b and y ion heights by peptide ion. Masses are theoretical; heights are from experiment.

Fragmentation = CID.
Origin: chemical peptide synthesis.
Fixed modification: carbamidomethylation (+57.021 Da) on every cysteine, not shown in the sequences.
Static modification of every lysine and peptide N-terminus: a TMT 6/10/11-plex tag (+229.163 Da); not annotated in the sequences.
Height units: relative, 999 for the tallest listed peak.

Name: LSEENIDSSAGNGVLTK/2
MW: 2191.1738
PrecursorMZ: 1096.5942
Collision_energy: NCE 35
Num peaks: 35
343.254 70 b(1)
376.276 160 y(1)
430.286 40 b(2)
477.323 170 y(2)
538.319 10 y(9) 2+
559.329 140 b(3)
590.407 250 y(3)
688.371 190 b(4)
689.476 90 y(4)
746.497 140 y(5)
752.912 30 y(13) 2+
802.414 280 b(5)
860.540 60 y(6)
915.498 210 b(6)
917.562 250 y(7)
925.471 20 y(16) 2+
988.599 180 y(8)
1030.525 999 b(7)
1075.631 140 y(9)
1117.557 80 b(8)
1162.663 759 y(10)
1204.589 90 b(9)
1275.627 90 b(10)
1277.690 290 y(11)
1332.648 50 b(11)
1390.774 60 y(12)
1446.691 80 b(12)
1503.712 40 b(13)
1504.817 140 y(13)
1602.781 100 b(14)
1633.859 50 y(14)
1715.865 70 b(15)
1762.902 20 y(15)
1816.913 40 b(16)
1849.934 60 y(16)

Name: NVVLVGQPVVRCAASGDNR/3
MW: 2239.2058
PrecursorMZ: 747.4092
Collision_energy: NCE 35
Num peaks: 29
289.162 373 y(2)
344.213 104 b(1)
345.662 30 y(7) 2+
443.282 104 b(2)
503.728 15 y(9) 2+
542.350 164 b(3)
548.242 30 y(5)
553.262 30 y(10) 2+
619.279 75 y(6)
651.323 119 y(12) 2+
655.434 313 b(4)
690.317 134 y(7)
715.352 611 y(13) 2+
754.502 104 b(5)
775.956 75 b(12) 2+
793.397 149 y(15) 2+
811.524 149 b(6)
846.993 60 b(14) 2+
850.347 239 y(8)
890.509 134 b(15) 2+
899.473 283 y(17) 2+
919.019 75 b(16) 2+
939.582 149 b(7)
949.007 119 y(18) 2+
976.533 999 b(17) 2+
1006.448 75 y(9)
1033.554 119 b(18) 2+
1036.635 15 b(8)
1135.704 30 b(9)

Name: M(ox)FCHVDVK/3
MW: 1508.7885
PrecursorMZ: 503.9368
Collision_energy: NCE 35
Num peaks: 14
345.223 10 y(4) 2+
376.276 250 y(1)
377.206 50 b(1)
411.185 859 b(4) 2+
413.753 60 y(5) 2+
460.720 400 b(5) 2+
475.344 370 y(2)
518.233 360 b(6) 2+
524.274 20 b(2)
567.302 70 y(7) 2+
590.371 999 y(3)
684.305 150 b(3)
689.440 280 y(4)
821.364 100 b(4)

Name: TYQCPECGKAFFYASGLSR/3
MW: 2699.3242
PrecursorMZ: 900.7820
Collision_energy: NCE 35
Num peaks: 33
331.218 40 b(1)
377.198 10 y(7) 2+
494.281 70 b(2)
519.289 30 y(5)
524.267 20 y(9) 2+
590.326 50 y(6)
622.340 100 b(3)
738.414 10 y(11) 2+
753.389 100 y(7)
766.925 80 y(12) 2+
782.370 160 b(4)
791.892 120 b(9) 2+
827.410 190 b(10) 2+
846.940 500 y(13) 2+
879.423 999 b(5)
900.944 10 b(11) 2+
911.461 20 y(14) 2+
959.988 300 y(15) 2+
974.479 130 b(12) 2+
1008.466 130 b(6)
1040.003 130 y(16) 2+
1047.526 100 y(9)
1056.010 100 b(13) 2+
1091.529 130 b(14) 2+
1104.032 30 y(17) 2+
1118.563 90 y(10)
1135.045 70 b(15) 2+
1163.555 50 b(16) 2+
1168.496 30 b(7)
1185.564 290 y(18) 2+
1220.098 90 b(17) 2+
1225.518 20 b(8)
1263.614 150 b(18) 2+

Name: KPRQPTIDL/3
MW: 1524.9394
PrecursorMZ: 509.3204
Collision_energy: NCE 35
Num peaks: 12
247.129 158 y(2)
294.218 210 b(1) 2+
420.795 53 b(3) 2+
421.740 105 y(7) 2+
484.824 158 b(4) 2+
583.874 421 b(6) 2+
587.428 105 b(1)
640.416 684 b(7) 2+
684.481 210 b(2)
686.372 158 y(6)
697.930 999 b(8) 2+
939.526 105 y(8)

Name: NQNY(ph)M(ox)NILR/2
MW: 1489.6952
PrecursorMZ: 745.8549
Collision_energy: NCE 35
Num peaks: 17
288.203 619 y(2)
331.686 20 y(5) 2+
344.213 979 b(1)
401.287 280 y(3)
472.272 899 b(2)
515.330 350 y(4)
574.252 120 y(8) 2+
586.315 390 b(3)
662.365 140 y(5)
829.344 390 b(4)
905.395 140 y(6)
976.380 150 b(5)
1019.438 639 y(7)
1090.423 310 b(6)
1147.497 230 y(8)
1203.507 709 b(7)
1316.591 999 b(8)